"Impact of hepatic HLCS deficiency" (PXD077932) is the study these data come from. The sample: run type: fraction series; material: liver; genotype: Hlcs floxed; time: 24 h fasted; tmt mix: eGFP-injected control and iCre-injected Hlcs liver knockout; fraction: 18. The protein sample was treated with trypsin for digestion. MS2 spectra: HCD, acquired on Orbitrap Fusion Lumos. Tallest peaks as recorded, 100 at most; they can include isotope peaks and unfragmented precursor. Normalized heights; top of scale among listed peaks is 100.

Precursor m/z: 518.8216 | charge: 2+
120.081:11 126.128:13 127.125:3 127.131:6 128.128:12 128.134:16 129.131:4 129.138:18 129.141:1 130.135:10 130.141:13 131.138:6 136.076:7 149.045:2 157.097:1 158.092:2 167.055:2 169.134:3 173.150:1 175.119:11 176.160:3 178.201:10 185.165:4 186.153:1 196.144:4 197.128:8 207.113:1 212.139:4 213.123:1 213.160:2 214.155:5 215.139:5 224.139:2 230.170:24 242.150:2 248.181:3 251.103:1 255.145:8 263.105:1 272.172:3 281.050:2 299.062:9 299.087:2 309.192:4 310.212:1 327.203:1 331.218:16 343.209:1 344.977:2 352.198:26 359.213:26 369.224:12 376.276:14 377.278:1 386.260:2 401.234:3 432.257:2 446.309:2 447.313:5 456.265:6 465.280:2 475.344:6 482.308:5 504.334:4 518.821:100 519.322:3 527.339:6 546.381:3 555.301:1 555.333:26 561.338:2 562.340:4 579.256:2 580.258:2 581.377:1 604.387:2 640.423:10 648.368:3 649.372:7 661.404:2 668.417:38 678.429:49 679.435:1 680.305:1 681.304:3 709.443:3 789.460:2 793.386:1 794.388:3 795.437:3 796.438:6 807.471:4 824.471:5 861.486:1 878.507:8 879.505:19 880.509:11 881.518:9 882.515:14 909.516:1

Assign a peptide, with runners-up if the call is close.
1) [TMT6plex]-EPVLPPR (0.99)

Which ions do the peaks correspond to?
reporter ion at 126.128, reporter ion at 127.125, reporter ion at 127.131, reporter ion at 128.128, reporter ion at 128.134, reporter ion at 129.131, reporter ion at 129.138, reporter ion at 129.141, reporter ion at 130.135, reporter ion at 130.141, reporter ion at 131.138, y1-NH3 at 158.092, internal-PV-CO at 169.134, y1 at 175.119, internal-VL-CO at 185.165, internal-PV at 197.128, internal-VL at 213.160, whole tag at 230.170, y2-NH3 at 255.145, y2 at 272.172, internal-PVL at 310.212, a1 at 331.218, y3-NH3 at 352.198, b1 at 359.213, y3 at 369.224, b2 at 456.265, y4-NH3 at 465.280, y4 at 482.308, parent(2+) at 518.821, parent(2+) iso1 at 519.322, a3 at 527.339, b3 at 555.333, y5 at 581.377, a4 at 640.423, y6-NH3 at 661.404, b4 at 668.417, y6 at 678.429, y6 iso1 at 679.435

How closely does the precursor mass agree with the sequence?
Using the theoretical m/z of 518.8213, one obtains an error of +0.7 ppm.

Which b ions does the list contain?
b1, b2, b3 and b4.

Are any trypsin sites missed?
Zero missed sites.